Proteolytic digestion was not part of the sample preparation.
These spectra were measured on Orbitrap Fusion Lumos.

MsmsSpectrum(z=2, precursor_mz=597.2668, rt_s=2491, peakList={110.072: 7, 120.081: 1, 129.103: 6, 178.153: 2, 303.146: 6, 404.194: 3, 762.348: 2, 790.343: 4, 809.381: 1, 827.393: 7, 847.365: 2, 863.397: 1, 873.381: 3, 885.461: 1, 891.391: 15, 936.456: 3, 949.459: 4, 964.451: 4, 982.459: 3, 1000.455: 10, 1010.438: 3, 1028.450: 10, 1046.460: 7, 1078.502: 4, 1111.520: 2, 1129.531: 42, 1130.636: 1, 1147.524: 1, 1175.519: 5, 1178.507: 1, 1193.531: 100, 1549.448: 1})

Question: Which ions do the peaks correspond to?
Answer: 303.146 y2 +HF; 404.194 y3 +T; 949.459 y7; 1078.502 y8 +E; 790.343 b6; 891.391 b7 +T; 1028.450 b8 +H; 885.461 y7-CH4SO; 827.393 b7-CH4SO; 873.381 b7-H2O; 964.451 b8-CH4SO; 1010.438 b8-H2O; 762.348 a6; 863.397 a7; 1000.455 a8; 1193.531 precursor; 110.072 Imm-H; 120.081 Imm-F

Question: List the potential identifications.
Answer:
1. DEERM[Oxidation]ITHF, firm, 99%

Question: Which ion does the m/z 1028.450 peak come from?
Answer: The identity of the m/z 1028.450 peak is b8: the first 8 residues (DEERMITH), charge 1+.

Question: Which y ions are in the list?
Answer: y2, y3, y7 and y8.

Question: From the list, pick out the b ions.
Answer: b6, b7 and b8.